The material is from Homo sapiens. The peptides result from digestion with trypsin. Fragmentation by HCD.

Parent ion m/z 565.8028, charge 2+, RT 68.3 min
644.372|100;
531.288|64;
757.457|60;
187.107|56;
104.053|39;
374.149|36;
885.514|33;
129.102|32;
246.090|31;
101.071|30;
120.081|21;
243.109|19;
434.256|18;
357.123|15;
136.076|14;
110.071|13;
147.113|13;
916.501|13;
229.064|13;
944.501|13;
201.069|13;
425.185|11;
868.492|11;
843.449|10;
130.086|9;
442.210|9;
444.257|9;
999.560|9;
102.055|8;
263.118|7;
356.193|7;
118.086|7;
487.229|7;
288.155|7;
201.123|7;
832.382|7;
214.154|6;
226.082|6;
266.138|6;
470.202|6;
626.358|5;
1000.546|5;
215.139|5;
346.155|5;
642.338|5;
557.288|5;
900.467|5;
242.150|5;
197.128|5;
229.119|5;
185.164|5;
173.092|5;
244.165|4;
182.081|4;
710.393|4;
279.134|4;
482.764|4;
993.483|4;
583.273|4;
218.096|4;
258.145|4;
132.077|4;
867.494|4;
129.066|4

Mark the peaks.
y2 187.11, y3 288.16, y4 444.26, y5 531.29, y6 644.37, y7 757.46, y8 885.51, y9 999.56, b2 246.09, b3 374.15, b4 487.23, b7 843.45, b8 944.50, y6-H2O 626.36, y8-NH3 868.49, y8-H2O++ 434.26, b2-NH3 229.06, b3-NH3 357.12, b4-NH3 470.20, a2 218.10, a3 346.16, a8 916.50, precursor-NH3++ 557.29, int. LS 201.12, int. QL-CO 214.15, int. QL 242.15, int. NQ 243.11, int. NQL 356.19, immonium Q 101.07, immonium M 104.05

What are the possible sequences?
MNQLLSRTPA (firm, 99%)

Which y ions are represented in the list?
y2, y3, y4, y5, y6, y7, y8 and y9.